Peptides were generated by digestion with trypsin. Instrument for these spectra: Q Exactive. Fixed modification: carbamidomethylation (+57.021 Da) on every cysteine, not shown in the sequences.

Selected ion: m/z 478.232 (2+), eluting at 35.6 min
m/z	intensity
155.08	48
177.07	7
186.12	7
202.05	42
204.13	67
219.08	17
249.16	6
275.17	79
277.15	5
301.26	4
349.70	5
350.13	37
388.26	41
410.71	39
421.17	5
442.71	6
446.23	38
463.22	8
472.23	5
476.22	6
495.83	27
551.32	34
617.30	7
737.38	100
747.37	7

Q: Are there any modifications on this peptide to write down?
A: Yes (oxidation on M2).

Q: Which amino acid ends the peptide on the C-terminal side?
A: That is lysine (K).

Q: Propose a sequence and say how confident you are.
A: AM(+15.99)GEYLAGK
Chance of being right: 99%

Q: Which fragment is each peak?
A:
204.13,y2+
275.17,y3+
388.26,y4+
551.32,y5+
737.38,y7+
442.71,y8++
219.08,b2+
186.12,y2-H2O+
410.71,y8-CH4SO++
155.08,b2-CH4SO+
617.30,b6-CH4SO+
446.23,p-CH4SO++
249.16,internal YL-CO
277.15,internal YL
350.13,internal GEY
463.22,internal GEYL